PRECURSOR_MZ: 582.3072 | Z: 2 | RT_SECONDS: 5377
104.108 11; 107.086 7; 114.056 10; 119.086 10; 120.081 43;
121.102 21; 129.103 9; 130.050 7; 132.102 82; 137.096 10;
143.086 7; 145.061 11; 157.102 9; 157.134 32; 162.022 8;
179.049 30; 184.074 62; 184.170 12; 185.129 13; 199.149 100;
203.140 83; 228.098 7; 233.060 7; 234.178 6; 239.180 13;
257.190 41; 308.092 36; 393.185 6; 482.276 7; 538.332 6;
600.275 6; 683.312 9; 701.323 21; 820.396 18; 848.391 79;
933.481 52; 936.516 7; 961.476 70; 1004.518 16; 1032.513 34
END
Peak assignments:
114.056 → b1+
120.081 → imm F
132.102 → y1+
185.129 → y2-H2O+
203.140 → y2+
228.098 → b2+
600.275 → b5+
683.312 → b6-H2O+
701.323 → b6+
820.396 → a7+
848.391 → b7+
933.481 → a8+
936.516 → y8+
961.476 → b8+
1004.518 → a9+
1032.513 → b9+
ID: (ac)-ANSERTFIAI (very strong)
Modified residues: acetylation on the N-terminus
Elemental formula: C51H82N14O17
Calculated mass: 1162.5982 Da
Error: +1.4 ppm
Share of listed intensity explained: 54%
Precursor neutral mass: 1162.600 Da
Order not fixed by the main ion series: S3-R5

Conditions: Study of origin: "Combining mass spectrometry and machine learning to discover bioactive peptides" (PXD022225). Sample: Mus musculus. Digestion protocol: none (no protease). Peptides were fragmented with HCD.